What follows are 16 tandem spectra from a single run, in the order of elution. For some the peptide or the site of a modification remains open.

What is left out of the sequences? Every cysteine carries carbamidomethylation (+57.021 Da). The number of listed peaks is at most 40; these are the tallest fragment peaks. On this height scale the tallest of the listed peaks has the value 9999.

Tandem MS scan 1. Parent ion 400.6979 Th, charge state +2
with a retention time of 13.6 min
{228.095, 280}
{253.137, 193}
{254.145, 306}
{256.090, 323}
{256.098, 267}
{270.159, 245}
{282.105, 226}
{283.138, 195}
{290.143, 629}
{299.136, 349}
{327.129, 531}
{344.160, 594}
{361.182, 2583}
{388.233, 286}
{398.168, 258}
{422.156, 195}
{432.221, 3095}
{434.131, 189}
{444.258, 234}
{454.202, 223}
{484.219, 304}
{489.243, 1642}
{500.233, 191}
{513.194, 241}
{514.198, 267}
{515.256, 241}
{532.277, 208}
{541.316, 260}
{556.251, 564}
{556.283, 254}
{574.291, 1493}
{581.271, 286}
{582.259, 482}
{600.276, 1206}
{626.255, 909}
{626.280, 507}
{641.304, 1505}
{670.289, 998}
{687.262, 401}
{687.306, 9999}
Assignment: LDT(-h2o)GAADR
Est. probability: 60%
Next best: LD(-h2o)TGAADR (confidence 30%)
Precursor neutral mass: 799.381 Da
Fragment assignments (top candidate):
m/z 283.138: int. T(-h2o)GAA
m/z 290.143: y2
m/z 327.129: int. DT(-h2o)GA
m/z 344.160: y7(2+)
m/z 361.182: y3
m/z 432.221: y4
m/z 489.243: y5
m/z 626.280: b7
m/z 670.289: y7-NH3
m/z 687.306: y7

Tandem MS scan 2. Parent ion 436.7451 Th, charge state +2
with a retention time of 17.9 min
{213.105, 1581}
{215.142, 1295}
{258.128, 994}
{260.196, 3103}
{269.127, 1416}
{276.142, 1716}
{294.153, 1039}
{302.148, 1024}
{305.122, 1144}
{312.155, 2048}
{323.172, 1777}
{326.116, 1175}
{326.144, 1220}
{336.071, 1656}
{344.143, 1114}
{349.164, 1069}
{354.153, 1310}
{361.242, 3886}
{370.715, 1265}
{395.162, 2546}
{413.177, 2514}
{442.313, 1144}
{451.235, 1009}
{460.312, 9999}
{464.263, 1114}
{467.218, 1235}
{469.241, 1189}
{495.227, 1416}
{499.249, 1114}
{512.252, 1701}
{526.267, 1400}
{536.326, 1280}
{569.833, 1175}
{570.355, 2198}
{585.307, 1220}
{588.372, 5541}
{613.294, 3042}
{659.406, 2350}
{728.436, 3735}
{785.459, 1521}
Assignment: SGS(-h2o)AQVTLK
Est. probability: 85%
Next best: none
Precursor mass error: -0.8 ppm | Precursor neutral mass: 871.476 Da
Fragment assignments:
m/z 260.196: y2
m/z 326.144: int. GS(-h2o)AQ
m/z 361.242: y3
m/z 395.162: b5-H2O
m/z 413.177: b5
m/z 460.312: y4
m/z 495.227: b6-NH3
m/z 512.252: b6
m/z 570.355: y5-H2O
m/z 588.372: y5
m/z 613.294: b7
m/z 659.406: y6
m/z 728.436: y7
m/z 785.459: y8

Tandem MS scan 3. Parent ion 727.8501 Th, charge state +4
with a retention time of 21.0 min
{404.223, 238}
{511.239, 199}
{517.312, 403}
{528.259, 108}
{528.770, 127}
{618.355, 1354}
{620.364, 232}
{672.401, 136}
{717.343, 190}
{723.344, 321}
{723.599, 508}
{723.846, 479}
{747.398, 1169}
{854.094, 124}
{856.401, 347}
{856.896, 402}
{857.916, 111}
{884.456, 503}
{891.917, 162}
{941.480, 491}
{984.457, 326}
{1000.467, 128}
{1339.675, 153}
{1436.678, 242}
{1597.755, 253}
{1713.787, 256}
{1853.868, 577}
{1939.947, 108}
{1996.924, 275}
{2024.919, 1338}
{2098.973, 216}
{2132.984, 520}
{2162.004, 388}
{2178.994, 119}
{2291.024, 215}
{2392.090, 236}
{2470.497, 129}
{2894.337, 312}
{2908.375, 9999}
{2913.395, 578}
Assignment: SMN(deam)NVGRPTRPEAANDAANGHETLTGAR
Est. probability: 40%
Next best: SMNN(deam)VGRPTRPEAANDAANGHETLTGAR (confidence 30%); SMNNVGRPTRPEAAN(deam)DAANGHETLTGAR (confidence 10%)
Precursor neutral mass: 2907.371 Da
Fragment assignments (top candidate):
m/z 404.223: y4
m/z 517.312: y5
m/z 528.259: y10(2+)
m/z 618.355: y6
m/z 723.344: precursor-H2O(4+)
m/z 723.599: precursor-NH3(4+)
m/z 723.846: precursor-NH3(4+) 13C
m/z 747.398: y7
m/z 856.401: b16(2+)
m/z 856.896: b16(2+) 13C
m/z 884.456: y8
m/z 891.917: b17(2+)
m/z 941.480: y9
m/z 984.457: b19(2+)
m/z 1853.868: b18
m/z 1996.924: a20
m/z 2024.919: b20
m/z 2162.004: b21
m/z 2291.024: b22
m/z 2392.090: b23
m/z 2908.375: precursor

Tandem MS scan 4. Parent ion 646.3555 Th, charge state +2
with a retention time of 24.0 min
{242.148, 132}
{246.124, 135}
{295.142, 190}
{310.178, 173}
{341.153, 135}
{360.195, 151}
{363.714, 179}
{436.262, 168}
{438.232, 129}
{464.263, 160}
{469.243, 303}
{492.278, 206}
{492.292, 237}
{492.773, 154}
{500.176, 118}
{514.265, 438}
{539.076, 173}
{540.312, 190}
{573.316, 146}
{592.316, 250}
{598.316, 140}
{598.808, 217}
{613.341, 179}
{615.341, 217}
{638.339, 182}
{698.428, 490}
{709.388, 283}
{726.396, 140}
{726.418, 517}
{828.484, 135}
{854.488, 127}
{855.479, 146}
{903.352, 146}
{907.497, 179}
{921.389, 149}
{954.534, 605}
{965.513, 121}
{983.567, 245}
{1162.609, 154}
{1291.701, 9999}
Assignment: RVQ(deam)EVLQQYK
Est. probability: 90%
Next best: none
Precursor mass error: +2.5 ppm | Precursor neutral mass: 1290.696 Da
Fragment assignments:
m/z 310.178: y2
m/z 363.714: b6(2+)
m/z 438.232: y3
m/z 514.265: b4
m/z 573.316: b9(2+)
m/z 613.341: b5
m/z 698.428: a6
m/z 709.388: b6-NH3
m/z 726.418: b6
m/z 854.488: b7
m/z 907.497: y7
m/z 965.513: b8-NH3

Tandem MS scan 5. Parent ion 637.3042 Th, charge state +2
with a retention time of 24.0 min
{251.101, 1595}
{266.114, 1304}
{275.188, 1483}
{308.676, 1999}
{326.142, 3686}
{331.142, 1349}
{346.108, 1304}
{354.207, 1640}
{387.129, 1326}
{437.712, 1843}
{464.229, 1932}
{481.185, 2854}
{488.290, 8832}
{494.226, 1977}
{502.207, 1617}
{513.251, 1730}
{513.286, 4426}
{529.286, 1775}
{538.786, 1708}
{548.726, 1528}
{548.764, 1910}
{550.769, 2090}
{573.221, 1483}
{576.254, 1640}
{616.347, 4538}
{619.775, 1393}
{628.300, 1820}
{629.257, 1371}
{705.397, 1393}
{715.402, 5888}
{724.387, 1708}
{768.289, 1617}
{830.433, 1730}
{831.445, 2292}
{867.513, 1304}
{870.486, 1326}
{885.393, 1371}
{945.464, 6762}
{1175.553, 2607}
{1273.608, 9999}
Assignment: VGGDN(deam)DVQVDVR
Est. probability: 99%
Next best: none
Precursor mass error: -0.6 ppm | Precursor neutral mass: 1272.594 Da
Fragment assignments:
m/z 464.229: y8-H2O(2+)
m/z 488.290: y4
m/z 616.347: y5
m/z 628.300: precursor-H2O(2+)
m/z 715.402: y6
m/z 830.433: y7
m/z 885.393: b9
m/z 945.464: y8
m/z 1273.608: precursor

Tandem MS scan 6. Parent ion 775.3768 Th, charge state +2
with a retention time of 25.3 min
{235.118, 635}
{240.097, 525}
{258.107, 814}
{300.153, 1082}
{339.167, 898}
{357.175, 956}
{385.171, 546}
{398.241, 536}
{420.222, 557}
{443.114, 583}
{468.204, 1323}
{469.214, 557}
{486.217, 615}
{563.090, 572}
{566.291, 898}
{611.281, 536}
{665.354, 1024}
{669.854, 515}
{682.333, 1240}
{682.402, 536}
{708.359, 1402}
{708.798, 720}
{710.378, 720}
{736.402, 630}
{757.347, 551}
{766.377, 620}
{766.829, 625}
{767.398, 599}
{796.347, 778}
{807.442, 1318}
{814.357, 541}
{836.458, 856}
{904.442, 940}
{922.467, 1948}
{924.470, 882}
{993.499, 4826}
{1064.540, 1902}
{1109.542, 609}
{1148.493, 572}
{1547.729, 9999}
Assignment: EQVQ(deam)AADAAVQQYK
Est. probability: 99%
Next best: none
Precursor mass error: -1.9 ppm | Precursor neutral mass: 1548.739 Da
Fragment assignments:
m/z 240.097: b2-H2O
m/z 258.107: b2
m/z 300.153: int. VQ(deam)A
m/z 339.167: b3-H2O
m/z 357.175: b3
m/z 420.222: y3-H2O
m/z 468.204: b4-H2O
m/z 486.217: b4
m/z 566.291: y4
m/z 665.354: y5
m/z 736.402: y6
m/z 766.377: precursor-H2O(2+)
m/z 796.347: b8-H2O
m/z 807.442: y7
m/z 814.357: b8
m/z 904.442: y8-H2O
m/z 922.467: y8
m/z 993.499: y9
m/z 1064.540: y10

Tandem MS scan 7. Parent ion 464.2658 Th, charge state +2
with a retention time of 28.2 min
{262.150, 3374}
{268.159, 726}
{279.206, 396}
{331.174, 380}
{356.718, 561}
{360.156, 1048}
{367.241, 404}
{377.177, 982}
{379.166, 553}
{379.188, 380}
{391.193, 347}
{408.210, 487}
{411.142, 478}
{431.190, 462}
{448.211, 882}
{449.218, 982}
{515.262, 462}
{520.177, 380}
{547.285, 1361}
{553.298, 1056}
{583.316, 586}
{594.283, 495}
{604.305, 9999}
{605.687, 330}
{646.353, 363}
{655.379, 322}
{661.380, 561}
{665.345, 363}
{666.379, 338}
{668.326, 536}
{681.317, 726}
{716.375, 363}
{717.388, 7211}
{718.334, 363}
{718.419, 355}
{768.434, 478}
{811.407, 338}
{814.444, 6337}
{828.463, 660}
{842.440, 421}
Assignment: LPLGVAN(deam)SR
Est. probability: 99%
Next best: none
Precursor mass error: -1.6 ppm | Precursor neutral mass: 926.517 Da
Fragment assignments:
m/z 262.150: y2
m/z 360.156: y3-NH3
m/z 377.177: y3
m/z 431.190: y4-NH3
m/z 448.211: y4
m/z 547.285: y5
m/z 553.298: int. PLGVAN(deam)
m/z 604.305: y6
m/z 666.379: b7
m/z 717.388: y7
m/z 814.444: y8

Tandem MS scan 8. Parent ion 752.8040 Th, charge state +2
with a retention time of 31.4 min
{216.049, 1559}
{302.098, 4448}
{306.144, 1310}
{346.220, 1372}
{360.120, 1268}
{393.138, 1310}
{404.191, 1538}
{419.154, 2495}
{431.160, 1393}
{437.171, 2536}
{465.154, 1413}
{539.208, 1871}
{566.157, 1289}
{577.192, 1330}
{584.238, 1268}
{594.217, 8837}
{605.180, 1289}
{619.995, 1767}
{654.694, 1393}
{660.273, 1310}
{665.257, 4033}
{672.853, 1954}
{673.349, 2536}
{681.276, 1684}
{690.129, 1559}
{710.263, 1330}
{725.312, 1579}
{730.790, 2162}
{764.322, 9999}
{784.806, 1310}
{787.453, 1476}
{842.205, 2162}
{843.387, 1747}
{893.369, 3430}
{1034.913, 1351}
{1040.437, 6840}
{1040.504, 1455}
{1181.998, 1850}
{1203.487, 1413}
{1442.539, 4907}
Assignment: ADN(deam)YFEVACDDGK
Est. probability: 95%
Next best: none
Precursor mass error: +7.3 ppm | Precursor neutral mass: 1503.593 Da
Fragment assignments:
m/z 302.098: b3
m/z 465.154: b4
m/z 577.192: y5-NH3
m/z 594.217: y5
m/z 665.257: y6
m/z 764.322: y7
m/z 893.369: y8
m/z 1040.437: y9
m/z 1203.487: y10

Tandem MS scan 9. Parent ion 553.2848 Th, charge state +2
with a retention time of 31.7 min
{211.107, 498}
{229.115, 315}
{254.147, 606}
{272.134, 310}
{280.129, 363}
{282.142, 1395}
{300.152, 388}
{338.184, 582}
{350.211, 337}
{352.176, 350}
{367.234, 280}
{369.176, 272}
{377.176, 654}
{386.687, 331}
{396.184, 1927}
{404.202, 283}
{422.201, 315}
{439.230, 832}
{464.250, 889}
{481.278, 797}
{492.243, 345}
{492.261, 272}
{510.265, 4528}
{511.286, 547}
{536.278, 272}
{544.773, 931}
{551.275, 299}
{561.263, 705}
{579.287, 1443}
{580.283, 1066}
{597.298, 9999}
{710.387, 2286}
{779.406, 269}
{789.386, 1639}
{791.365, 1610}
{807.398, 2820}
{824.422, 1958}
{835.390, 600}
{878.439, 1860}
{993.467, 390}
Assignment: D(-h2o)LANLSATYR
Est. probability: 90%
Next best: none
Precursor mass error: -1.2 ppm | Precursor neutral mass: 1104.555 Da
Fragment assignments:
m/z 211.107: b2
m/z 254.147: a3
m/z 282.142: b3
m/z 338.184: y2
m/z 396.184: b4
m/z 404.202: y7-NH3(2+)
m/z 422.201: y3-NH3
m/z 439.230: y3
m/z 492.243: b5-NH3
m/z 492.261: y4-H2O
m/z 510.265: y4
m/z 544.773: precursor-NH3(2+)
m/z 579.287: b6-NH3
m/z 580.283: y5-NH3
m/z 597.298: y5
m/z 710.387: y6
m/z 807.398: y7-NH3
m/z 824.422: y7
m/z 878.439: y8-NH3

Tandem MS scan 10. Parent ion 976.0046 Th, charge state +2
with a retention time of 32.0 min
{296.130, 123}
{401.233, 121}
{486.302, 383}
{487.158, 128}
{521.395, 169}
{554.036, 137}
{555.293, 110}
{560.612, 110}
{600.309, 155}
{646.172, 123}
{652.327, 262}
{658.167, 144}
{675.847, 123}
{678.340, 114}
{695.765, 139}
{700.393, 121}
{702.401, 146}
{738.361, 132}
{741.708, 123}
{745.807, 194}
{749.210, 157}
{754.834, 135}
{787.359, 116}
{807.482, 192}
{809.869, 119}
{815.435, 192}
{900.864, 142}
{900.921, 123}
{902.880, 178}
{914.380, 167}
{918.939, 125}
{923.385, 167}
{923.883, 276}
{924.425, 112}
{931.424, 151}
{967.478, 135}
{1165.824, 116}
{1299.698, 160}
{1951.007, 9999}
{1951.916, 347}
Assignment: RHVGSN(deam)GAGLSVDVDTIPR
Est. probability: 75%
Next best: none
Precursor neutral mass: 1949.995 Da
Fragment assignments:
m/z 486.302: y4
m/z 652.327: b6
m/z 675.847: b14(2+)
m/z 700.393: y6
m/z 815.435: y7
m/z 967.478: precursor-NH3(2+)
m/z 1299.698: y13
m/z 1951.007: precursor

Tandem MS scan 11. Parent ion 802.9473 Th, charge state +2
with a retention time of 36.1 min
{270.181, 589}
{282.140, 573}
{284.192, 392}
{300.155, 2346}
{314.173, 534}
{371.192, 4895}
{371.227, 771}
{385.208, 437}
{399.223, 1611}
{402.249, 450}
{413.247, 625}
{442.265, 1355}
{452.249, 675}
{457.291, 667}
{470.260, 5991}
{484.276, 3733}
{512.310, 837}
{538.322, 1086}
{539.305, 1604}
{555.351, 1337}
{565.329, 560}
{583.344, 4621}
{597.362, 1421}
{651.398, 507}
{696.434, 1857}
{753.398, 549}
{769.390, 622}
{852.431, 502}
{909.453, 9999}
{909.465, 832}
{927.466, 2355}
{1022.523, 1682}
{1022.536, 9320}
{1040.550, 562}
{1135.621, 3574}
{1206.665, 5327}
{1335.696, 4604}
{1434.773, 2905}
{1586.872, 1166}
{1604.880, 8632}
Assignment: VAVEAILGT(-h2o)TEHNIR
Est. probability: 75%
Next best: VAVEAILGTT(-h2o)EHNIR (confidence 10%)
Precursor neutral mass: 1603.880 Da
Fragment assignments (top candidate):
m/z 270.181: b3
m/z 300.155: int. AVE
m/z 314.173: int. EAI
m/z 371.192: int. AVEA
m/z 371.227: a4
m/z 399.223: b4
m/z 402.249: y3
m/z 442.265: a5
m/z 452.249: b5-H2O
m/z 470.260: b5
m/z 539.305: y4
m/z 555.351: a6
m/z 565.329: b6-H2O
m/z 583.344: b6
m/z 696.434: b7
m/z 769.390: y6
m/z 852.431: y7
m/z 909.453: y8
m/z 1022.536: y9
m/z 1135.621: y10
m/z 1206.665: y11
m/z 1335.696: y12
m/z 1434.773: y13
m/z 1604.880: precursor

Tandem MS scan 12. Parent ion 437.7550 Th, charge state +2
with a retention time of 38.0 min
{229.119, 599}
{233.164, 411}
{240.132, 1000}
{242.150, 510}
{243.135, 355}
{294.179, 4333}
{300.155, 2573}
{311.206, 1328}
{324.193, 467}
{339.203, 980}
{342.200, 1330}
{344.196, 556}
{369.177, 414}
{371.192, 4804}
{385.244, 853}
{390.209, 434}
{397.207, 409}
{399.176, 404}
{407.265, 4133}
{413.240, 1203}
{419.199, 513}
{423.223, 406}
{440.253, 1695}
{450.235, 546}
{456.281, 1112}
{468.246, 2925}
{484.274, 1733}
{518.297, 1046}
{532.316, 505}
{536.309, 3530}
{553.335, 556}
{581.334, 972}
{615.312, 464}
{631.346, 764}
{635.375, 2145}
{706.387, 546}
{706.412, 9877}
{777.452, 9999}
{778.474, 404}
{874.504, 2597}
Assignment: PAAVEIFK
Est. probability: 99%
Next best: none
Precursor mass error: -0.6 ppm | Precursor neutral mass: 873.495 Da
Fragment assignments:
m/z 229.119: int. VE
m/z 240.132: b3
m/z 242.150: int. AAV
m/z 243.135: int. EI
m/z 294.179: y2
m/z 300.155: int. AVE
m/z 311.206: a4
m/z 324.193: int. VEI-H2O
m/z 339.203: b4
m/z 342.200: int. VEI
m/z 371.192: int. AAVE
m/z 407.265: y3
m/z 413.240: int. AVEI
m/z 440.253: a5
m/z 450.235: b5-H2O
m/z 468.246: b5
m/z 518.297: y4-H2O
m/z 536.309: y4
m/z 553.335: a6
m/z 581.334: b6
m/z 635.375: y5
m/z 706.412: y6
m/z 777.452: y7
m/z 874.504: precursor

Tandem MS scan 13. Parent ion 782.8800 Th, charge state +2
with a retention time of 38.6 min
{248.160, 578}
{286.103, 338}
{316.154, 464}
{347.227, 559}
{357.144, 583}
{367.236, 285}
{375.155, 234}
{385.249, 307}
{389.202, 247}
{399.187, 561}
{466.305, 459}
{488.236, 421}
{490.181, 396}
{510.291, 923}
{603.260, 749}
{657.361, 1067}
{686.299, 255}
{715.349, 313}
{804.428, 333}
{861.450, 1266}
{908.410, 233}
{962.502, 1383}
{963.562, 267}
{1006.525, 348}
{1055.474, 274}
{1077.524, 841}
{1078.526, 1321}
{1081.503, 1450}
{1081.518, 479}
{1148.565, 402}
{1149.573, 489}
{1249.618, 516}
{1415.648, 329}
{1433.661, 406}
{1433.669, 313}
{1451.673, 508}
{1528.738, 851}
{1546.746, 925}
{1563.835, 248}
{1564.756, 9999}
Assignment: LN(deam)STADTGFFYVTK
Est. probability: 98%
Next best: none
Precursor mass error: -0.2 ppm | Precursor neutral mass: 1563.745 Da
Fragment assignments:
m/z 248.160: y2
m/z 316.154: b3
m/z 347.227: y3
m/z 399.187: b4-H2O
m/z 488.236: b5
m/z 510.291: y4
m/z 603.260: b6
m/z 657.361: y5
m/z 686.299: b7-H2O
m/z 804.428: y6
m/z 861.450: y7
m/z 908.410: b9
m/z 962.502: y8
m/z 1055.474: b10
m/z 1077.524: y9
m/z 1148.565: y10
m/z 1149.573: y10 13C
m/z 1249.618: y11
m/z 1433.661: y13-H2O
m/z 1451.673: y13
m/z 1564.756: precursor

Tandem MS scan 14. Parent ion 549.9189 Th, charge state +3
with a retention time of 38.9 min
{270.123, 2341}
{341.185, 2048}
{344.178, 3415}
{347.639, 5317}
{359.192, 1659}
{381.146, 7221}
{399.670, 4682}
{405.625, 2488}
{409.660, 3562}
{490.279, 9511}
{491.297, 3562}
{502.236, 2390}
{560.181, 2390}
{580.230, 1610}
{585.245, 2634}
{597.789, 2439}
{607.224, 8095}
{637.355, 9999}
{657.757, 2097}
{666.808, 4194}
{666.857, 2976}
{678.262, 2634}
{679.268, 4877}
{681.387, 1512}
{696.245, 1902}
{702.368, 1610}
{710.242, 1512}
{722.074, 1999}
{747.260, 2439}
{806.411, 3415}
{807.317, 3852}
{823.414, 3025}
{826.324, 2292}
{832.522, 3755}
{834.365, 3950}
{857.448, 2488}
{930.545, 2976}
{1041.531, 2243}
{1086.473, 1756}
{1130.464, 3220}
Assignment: EWGD(-h2o)HAFGEFLETK
Est. probability: 35%
Next best: none
Precursor neutral mass: 1646.735 Da
Fragment assignments:
m/z 344.178: int. LET
m/z 359.192: y3-H2O
m/z 490.279: y4
m/z 607.224: b5
m/z 637.355: y5
m/z 666.808: y12(2+)
m/z 678.262: b6
m/z 807.317: b7-H2O
m/z 823.414: y7
m/z 1041.531: y9

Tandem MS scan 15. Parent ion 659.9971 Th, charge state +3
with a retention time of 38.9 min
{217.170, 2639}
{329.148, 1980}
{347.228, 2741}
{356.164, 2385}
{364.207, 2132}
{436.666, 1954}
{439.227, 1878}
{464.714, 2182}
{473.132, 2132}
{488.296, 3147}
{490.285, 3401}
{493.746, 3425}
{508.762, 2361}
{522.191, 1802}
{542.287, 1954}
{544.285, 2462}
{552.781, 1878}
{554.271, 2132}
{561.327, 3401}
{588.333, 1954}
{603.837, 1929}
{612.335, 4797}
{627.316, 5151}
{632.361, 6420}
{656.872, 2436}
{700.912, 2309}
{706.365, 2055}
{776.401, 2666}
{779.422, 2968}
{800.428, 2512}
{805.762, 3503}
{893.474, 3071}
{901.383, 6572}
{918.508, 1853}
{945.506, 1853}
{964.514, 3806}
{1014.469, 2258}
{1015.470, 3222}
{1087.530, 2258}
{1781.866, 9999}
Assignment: AKLDDN(deam)QDLANFAATLEK
Est. probability: 50%
Next best: AKLDDNQ(deam)DLANFAATLEK (confidence 35%)
Precursor neutral mass: 1976.969 Da
Fragment assignments (top candidate):
m/z 490.285: y4
m/z 561.327: y5
m/z 632.361: y6
m/z 779.422: y7
m/z 893.474: y8
m/z 901.383: b8
m/z 964.514: y9
m/z 1014.469: b9

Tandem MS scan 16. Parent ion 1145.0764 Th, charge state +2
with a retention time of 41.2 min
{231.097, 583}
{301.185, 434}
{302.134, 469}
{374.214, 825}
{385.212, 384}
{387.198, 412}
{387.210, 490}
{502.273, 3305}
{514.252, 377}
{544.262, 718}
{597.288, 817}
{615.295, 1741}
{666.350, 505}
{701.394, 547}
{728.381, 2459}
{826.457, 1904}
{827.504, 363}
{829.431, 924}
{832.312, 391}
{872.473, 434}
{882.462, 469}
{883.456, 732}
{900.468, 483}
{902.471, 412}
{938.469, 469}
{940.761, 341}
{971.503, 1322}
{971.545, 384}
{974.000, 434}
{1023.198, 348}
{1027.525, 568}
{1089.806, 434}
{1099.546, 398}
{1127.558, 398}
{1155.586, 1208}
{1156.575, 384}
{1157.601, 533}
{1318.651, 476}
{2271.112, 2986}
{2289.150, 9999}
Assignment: ETLAEAITAAYQSNPNIQAQR
Est. probability: 98%
Next best: none
Precursor mass error: -0.6 ppm | Precursor neutral mass: 2288.138 Da
Fragment assignments:
m/z 231.097: b2
m/z 374.214: y3
m/z 502.273: y4
m/z 544.262: b5
m/z 597.288: b6-H2O
m/z 615.295: b6
m/z 728.381: b7
m/z 826.457: y7
m/z 829.431: b8
m/z 872.473: a9
m/z 882.462: b9-H2O
m/z 900.468: b9
m/z 971.503: b10
m/z 1027.525: y9
m/z 1155.586: y10
m/z 1318.651: y11
m/z 2289.150: precursor

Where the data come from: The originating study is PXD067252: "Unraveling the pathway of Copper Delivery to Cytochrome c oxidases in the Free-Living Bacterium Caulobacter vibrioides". Sample source (organism): Caulobacter vibrioides NA1000. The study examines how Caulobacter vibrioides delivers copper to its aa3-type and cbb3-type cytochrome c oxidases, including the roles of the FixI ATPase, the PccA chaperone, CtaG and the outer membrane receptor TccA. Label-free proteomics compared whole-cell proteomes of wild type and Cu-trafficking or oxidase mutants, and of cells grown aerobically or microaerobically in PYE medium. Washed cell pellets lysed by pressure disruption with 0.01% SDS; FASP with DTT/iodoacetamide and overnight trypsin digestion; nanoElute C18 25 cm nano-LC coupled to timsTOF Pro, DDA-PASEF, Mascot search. Conditions of this sample: strain: NA1000; material: whole cells. enzyme=trypsin. Mass spectrometer: timsTOF Pro.